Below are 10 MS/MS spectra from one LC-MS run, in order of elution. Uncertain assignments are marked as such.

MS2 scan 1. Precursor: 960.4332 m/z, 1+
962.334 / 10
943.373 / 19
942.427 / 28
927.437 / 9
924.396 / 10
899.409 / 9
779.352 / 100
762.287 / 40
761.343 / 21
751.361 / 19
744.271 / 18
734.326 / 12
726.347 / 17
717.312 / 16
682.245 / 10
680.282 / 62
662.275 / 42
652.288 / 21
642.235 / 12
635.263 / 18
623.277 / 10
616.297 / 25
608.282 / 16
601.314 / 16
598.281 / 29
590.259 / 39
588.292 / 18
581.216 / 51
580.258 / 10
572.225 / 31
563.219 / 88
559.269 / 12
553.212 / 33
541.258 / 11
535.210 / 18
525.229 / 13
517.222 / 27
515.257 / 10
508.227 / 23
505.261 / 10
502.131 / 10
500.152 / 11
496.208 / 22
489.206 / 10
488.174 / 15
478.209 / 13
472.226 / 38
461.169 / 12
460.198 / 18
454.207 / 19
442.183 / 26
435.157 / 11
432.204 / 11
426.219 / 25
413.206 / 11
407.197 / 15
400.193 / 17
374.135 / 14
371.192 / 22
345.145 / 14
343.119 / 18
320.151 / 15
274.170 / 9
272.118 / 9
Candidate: VVGDTSGYY
Chance of being right: 0.99
Theoretical neutral mass: 959.4236 Da | Bonds covered: 6 of 8 | Protein's organism: Homo sapiens | Observed mass: 959.426 Da
Explained peaks: y2 345.145, y4 489.206, y5 590.259, y7 762.287, b4 371.192, b5 472.226, b6 559.269, b7 616.297, b8 779.352, y5-H2O 572.225, y7-H2O 744.271, b6-H2O 541.258, b7-H2O 598.281, b8-H2O 761.343, a7 588.292, a8 751.361, prec-H2O 942.427, prec-NH3 943.373

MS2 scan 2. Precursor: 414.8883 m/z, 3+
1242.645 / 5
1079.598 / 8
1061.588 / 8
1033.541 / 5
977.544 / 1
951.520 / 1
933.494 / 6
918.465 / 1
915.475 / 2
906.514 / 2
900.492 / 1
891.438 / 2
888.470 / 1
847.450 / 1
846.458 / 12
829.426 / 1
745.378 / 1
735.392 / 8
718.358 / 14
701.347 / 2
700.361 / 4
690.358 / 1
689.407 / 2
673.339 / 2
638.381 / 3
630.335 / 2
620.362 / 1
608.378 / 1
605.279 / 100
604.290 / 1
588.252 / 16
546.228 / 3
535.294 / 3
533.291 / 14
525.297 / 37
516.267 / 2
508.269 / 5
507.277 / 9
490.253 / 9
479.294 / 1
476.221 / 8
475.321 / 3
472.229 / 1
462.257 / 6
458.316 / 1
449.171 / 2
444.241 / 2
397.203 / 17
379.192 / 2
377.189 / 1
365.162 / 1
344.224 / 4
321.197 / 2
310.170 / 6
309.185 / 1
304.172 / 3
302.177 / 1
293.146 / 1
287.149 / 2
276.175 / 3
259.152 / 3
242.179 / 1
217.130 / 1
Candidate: RFWDIKSKY
Chance of being right: 0.99
Theoretical neutral mass: 1241.6557 Da | Bonds covered: 7 of 8 | Protein's organism: Homo sapiens | Observed mass: 1241.643 Da
Explained peaks: y2 310.170, y3 397.203, y4 525.297, y5 638.381, b2 304.172, b3 490.253, b4 605.279, b5 718.358, b6 846.458, b7 933.494, b8 1061.588, y2-NH3 293.146, y3-H2O 379.192, y4-H2O 507.277, y4-NH3 508.269, y5-H2O 620.362, y6-H2O 735.392, b2-NH3 287.149, b4-NH3 588.252, b5-H2O 700.361, b5-NH3 701.347, b6-NH3 829.426, b7-H2O 915.475, a2 276.175, a3 462.257, a5 690.358, prec 1242.645, internal KSK 344.224, internal DIKS 444.241, internal FWD 449.171, b6 13C 847.450

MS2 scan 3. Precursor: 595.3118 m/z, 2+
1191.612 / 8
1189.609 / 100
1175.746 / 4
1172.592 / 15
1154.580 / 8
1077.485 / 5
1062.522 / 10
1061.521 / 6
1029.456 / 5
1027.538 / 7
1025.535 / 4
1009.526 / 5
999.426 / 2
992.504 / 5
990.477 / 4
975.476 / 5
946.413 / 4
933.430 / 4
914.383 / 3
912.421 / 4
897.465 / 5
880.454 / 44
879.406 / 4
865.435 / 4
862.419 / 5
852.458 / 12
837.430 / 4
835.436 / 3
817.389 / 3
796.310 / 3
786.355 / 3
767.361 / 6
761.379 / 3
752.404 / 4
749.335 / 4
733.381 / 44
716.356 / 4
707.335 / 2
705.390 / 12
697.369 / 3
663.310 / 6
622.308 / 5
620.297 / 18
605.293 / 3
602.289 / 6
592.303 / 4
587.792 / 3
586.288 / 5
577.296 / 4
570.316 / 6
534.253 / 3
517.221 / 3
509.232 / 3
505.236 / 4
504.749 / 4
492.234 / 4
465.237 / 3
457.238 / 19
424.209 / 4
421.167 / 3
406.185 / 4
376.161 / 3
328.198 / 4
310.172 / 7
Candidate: KAQEYIFKY
Chance of being right: 0.99
Theoretical neutral mass: 1188.6179 Da | Bonds covered: 7 of 8 | Protein's organism: Homo sapiens | Observed mass: 1188.609 Da
Explained peaks: y2 310.172, y4 570.316, y6 862.419, y7 990.477, y8 1061.521, b3 328.198, b4 457.238, b5 620.297, b6 733.381, b7 880.454, b5-H2O 602.289, b6-NH3 716.356, a5 592.303, a6 705.390, a7 852.458, prec-H2O(2+) 586.288, prec 1189.609, internal QEY 421.167, internal QEYI 534.253

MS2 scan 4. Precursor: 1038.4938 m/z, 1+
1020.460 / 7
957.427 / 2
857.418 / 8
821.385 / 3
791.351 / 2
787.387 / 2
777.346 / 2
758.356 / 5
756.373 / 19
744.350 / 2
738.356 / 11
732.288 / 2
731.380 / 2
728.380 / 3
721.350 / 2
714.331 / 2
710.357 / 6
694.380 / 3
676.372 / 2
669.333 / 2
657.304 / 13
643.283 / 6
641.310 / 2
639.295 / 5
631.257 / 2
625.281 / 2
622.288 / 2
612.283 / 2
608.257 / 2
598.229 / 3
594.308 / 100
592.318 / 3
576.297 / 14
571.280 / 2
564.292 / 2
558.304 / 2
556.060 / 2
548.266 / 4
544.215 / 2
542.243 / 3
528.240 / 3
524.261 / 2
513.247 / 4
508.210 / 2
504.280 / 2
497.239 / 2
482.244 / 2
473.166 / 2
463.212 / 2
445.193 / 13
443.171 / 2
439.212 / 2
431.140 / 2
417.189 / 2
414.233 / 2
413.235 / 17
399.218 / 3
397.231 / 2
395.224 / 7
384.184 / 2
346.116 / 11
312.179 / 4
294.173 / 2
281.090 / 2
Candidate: SEEVPTLTY
Chance of being right: 0.99
Theoretical neutral mass: 1037.4917 Da | Bonds covered: 6 of 8 | Protein's organism: Homo sapiens | Observed mass: 1037.487 Da
Explained peaks: y5 594.308, b3 346.116, b4 445.193, b5 542.243, b6 643.283, b7 756.373, b8 857.418, y5-H2O 576.297, b6-H2O 625.281, b7-H2O 738.356, a4 417.189, a7 728.380, prec-H2O 1020.460, internal PTLT 413.235, internal PTLT 13C 414.233

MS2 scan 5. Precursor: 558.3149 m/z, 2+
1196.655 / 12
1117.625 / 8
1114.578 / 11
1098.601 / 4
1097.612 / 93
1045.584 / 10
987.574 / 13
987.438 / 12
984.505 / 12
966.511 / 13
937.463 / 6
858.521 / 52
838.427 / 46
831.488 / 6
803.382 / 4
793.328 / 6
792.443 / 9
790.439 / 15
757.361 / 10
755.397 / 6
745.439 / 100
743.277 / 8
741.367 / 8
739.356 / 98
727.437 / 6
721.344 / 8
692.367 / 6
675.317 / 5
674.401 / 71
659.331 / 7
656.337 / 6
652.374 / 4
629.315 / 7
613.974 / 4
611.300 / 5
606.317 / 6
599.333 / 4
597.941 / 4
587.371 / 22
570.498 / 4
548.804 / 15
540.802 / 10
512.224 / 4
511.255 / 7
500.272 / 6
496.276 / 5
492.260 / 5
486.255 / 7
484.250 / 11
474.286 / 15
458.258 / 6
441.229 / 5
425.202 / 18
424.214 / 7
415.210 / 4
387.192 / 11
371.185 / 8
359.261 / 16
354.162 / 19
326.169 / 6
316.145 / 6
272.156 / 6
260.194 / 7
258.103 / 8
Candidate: QEIASLDVKI
Chance of being right: 0.99
Theoretical neutral mass: 1114.6234 Da | Bonds covered: 8 of 9 | Protein's organism: Homo sapiens | Observed mass: 1114.615 Da
Explained peaks: y2 260.194, y3 359.261, y4 474.286, y5 587.371, y6 674.401, y7 745.439, y8 858.521, y9 987.574, b2 258.103, b3 371.185, b7 757.361, y7-H2O 727.437, b3-NH3 354.162, b4-H2O 424.214, b4-NH3 425.202, b5-NH3 512.224, b7-H2O 739.356, b8-H2O 838.427, b9-H2O 966.511, b9-NH3(2+) 484.250, internal IAS 272.156, internal SLD 316.145, internal SLDV 415.210

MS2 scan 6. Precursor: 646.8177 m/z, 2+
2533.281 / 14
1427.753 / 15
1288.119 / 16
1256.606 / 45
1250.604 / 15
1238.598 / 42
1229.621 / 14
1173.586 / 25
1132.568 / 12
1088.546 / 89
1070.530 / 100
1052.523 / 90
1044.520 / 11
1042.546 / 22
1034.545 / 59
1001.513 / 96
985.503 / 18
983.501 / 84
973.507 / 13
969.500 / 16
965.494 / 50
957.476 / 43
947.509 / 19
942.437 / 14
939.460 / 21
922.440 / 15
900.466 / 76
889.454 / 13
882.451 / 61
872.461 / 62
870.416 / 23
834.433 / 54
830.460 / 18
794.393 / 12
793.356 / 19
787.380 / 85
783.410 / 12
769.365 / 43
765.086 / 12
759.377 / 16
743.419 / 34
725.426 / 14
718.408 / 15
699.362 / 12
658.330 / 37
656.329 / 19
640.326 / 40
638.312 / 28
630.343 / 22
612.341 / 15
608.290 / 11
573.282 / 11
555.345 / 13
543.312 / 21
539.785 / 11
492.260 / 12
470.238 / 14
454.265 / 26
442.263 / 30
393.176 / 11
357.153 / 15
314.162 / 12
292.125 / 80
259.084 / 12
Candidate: EESLKAELTSW
Chance of being right: 0.99
Theoretical neutral mass: 1291.6296 Da | Bonds covered: 8 of 10 | Protein's organism: Homo sapiens | Observed mass: 1291.621 Da
Explained peaks: y2 292.125, y3 393.176, y7 834.433, y8 947.509, y9 1034.545, b6 658.330, b7 787.380, b8 900.466, b9 1001.513, b10 1088.546, b6-H2O 640.326, b7-H2O 769.365, b8-H2O 882.451, b9-H2O 983.501, b9-H2O(2+) 492.260, b10-H2O 1070.530, a6 630.343, a7 759.377, a8 872.461, a9 973.507, prec-NH3(2+) 638.312, internal LKAE 442.263

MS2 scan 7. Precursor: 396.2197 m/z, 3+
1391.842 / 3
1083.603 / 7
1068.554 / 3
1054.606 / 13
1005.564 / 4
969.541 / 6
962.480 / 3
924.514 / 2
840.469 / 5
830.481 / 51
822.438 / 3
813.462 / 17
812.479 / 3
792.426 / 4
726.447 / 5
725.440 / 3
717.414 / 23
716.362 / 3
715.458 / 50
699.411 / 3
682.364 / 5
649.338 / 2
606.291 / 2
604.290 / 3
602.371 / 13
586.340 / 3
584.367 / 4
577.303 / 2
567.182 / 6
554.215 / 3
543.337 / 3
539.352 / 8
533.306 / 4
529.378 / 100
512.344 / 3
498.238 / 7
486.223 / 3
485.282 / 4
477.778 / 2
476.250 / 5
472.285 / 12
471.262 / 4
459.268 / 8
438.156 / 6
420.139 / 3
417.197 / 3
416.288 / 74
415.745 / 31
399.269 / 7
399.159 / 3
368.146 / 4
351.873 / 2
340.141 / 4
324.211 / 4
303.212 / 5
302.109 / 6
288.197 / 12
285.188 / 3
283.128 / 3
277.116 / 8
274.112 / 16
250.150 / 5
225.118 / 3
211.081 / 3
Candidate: NEIDWLKRI
Chance of being right: 0.99
Theoretical neutral mass: 1185.6506 Da | Bonds covered: 6 of 8 | Protein's organism: Homo sapiens | Observed mass: 1185.637 Da
Explained peaks: y2 288.197, y3 416.288, y4 529.378, y5 715.458, y6 830.481, y6(2+) 415.745, y7(2+) 472.285, y3-NH3 399.269, y4-NH3 512.344, y6-H2O 812.479, y6-NH3 813.462, y8-H2O 1054.606, internal DW-CO 274.112, internal DW 302.109, internal WLKR 584.367

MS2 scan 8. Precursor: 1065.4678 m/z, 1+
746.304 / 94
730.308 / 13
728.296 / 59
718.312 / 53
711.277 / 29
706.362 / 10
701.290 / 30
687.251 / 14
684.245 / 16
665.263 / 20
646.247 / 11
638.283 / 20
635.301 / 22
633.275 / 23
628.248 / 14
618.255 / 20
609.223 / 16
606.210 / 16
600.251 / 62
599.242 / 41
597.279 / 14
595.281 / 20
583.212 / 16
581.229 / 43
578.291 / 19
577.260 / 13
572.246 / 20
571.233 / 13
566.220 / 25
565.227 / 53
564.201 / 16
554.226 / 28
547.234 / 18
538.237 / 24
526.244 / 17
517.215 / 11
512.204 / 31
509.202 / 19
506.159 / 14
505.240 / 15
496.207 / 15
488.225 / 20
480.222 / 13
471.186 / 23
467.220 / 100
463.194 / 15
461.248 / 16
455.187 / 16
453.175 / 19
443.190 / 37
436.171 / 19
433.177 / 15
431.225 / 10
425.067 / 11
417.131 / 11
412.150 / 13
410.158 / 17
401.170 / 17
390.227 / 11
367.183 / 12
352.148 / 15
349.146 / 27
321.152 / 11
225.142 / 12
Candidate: SYGYQFPGF
Chance of being right: 0.90
Theoretical neutral mass: 1064.4603 Da | Bonds covered: 3 of 8 | Protein's organism: Homo sapiens | Observed mass: 1064.461 Da
Explained peaks: y4 467.220, y5 595.281, b4 471.186, b5 599.242, b6 746.304, b4-H2O 453.175, b5-H2O 581.229, b6-H2O 728.296, a4 443.190, a6 718.312, internal GYQ 349.146, internal GYQF 496.207, internal YGYQ 512.204

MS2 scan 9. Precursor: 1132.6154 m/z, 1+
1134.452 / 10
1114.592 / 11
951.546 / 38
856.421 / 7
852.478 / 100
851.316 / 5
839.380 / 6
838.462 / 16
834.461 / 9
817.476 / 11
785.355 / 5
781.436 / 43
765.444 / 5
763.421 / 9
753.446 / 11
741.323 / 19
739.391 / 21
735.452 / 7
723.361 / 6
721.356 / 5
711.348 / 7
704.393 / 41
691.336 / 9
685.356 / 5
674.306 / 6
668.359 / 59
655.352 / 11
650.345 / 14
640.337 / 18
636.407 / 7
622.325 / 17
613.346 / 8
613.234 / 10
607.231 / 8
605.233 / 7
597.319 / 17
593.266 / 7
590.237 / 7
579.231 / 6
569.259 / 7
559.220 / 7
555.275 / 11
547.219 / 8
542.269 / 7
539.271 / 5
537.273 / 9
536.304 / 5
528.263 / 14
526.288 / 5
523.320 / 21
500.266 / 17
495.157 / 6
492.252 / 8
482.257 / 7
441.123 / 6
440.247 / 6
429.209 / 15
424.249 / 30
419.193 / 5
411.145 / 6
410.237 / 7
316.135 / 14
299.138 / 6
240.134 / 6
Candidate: SEVLPAALAVY
Chance of being right: 0.99
Theoretical neutral mass: 1131.6176 Da | Bonds covered: 8 of 10 | Protein's organism: Homo sapiens | Observed mass: 1131.608 Da
Explained peaks: y5 536.304, y7 704.393, y8 817.476, b5 526.288, b6 597.319, b7 668.359, b8 781.436, b9 852.478, b10 951.546, b7-H2O 650.345, b9-H2O 834.461, a8 753.446, internal PAA 240.134, internal PAALA 424.249, internal PAALAV 523.320

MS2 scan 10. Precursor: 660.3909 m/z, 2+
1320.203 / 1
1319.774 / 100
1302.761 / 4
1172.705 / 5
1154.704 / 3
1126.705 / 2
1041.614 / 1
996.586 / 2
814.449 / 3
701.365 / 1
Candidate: RYLRELPLLF
Chance of being right: 0.60
Observed mass: 1318.767 Da
Explained peaks: b8 1041.614, b9 1154.704, b5-NH3 701.365, b6-NH3 814.449, a9 1126.705, prec 1319.774

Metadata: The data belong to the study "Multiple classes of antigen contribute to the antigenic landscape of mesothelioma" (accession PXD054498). Source species: Homo sapiens. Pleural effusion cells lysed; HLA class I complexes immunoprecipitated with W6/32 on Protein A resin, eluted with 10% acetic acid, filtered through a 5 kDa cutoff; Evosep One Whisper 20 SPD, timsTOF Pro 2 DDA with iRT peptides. The sample: material: pleural effusion cells; clinical group: epithelioid malignant pleural mesothelioma; extract: HLA class I peptides (W6/32 immunoprecipitation). Digestion enzyme: none used. Spectra from Bruker Daltonics timsTOF series.